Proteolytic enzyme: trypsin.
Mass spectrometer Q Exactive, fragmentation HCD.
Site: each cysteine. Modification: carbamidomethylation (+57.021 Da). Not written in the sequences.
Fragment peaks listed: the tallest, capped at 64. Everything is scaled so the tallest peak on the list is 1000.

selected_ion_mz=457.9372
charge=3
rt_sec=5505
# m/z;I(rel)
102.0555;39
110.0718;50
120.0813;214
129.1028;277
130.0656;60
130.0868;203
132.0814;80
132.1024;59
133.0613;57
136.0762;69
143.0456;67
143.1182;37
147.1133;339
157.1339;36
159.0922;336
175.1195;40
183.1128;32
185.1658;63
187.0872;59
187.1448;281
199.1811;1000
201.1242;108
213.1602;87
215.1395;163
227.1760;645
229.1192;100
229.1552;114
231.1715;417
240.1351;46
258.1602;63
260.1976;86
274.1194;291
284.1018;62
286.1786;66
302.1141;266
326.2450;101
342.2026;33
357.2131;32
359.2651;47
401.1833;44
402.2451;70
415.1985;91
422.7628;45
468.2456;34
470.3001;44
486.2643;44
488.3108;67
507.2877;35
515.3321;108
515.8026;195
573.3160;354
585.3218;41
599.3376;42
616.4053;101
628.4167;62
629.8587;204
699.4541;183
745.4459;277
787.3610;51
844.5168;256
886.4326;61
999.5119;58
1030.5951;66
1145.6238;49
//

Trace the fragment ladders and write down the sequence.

Charge 3+ and m/z 457.9372 put the neutral mass of the precursor at 1370.790 Da.

Series: y; read from: C-terminus; start: water plus a proton (19.018):
y1 147.1133: +128.0955 = K
y2 260.1976: +113.0843 = L/I
y3 359.2651: +99.0675 = V
y4 488.3108: +129.0457 = E
y5 616.4053: +128.0945 = K
y6 745.4459: +129.0406 = E
y7 844.5168: +99.0709 = V
y8 1030.5951: +186.0783 = W
y9 1145.6238: +115.0287 = D
Beyond the last y ion, up to the whole peptide (MH+): 226.17 = a mass that would fit L/I + L/I

b fragments, read from the N-terminus, starting with one proton (1.007):
b2 227.1760: +226.1687 = a mass that would fit L/I + L/I
b3 342.2026: +115.0266 = D

Together the steps give {226.1687}DWVEKEVLK, with each open stretch written as its mass. L = Leu or Ile.

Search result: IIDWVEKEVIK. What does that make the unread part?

226.1687 Da is II, whose residues add up to 226.168.
Its calculated mass is 1370.781 Da, and the precursor gives 1370.790.

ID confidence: 0.99
Peak identities: 102.0555 -> E immonium | 129.1028 -> y1-H2O+ | 130.0868 -> y1-NH3+ | 147.1133 -> y1+ | 159.0922 -> W immonium | 185.1658 -> int(VI-CO) | 199.1811 -> a2+ | 201.1242 -> int(ID-CO) | 213.1602 -> int(VI) | 227.1760 -> b2+ | 229.1192 -> int(ID) | 260.1976 -> y2+ | 274.1194 -> int(DW-CO) | 302.1141 -> int(DW) | 342.2026 -> b3+ | 357.2131 -> int(VEK) | 359.2651 -> y3+ | 401.1833 -> int(DWV) | 415.1985 -> int(IDW) | 422.7628 -> y7++ | 470.3001 -> y4-H2O+ | 488.3108 -> y4+ | 507.2877 -> y8-NH3++ | 515.8026 -> y8++ | 573.3160 -> y9++ | 616.4053 -> y5+ | 629.8587 -> y10++ | 745.4459 -> y6+ | 844.5168 -> y7+ | 1030.5951 -> y8+ | 1145.6238 -> y9+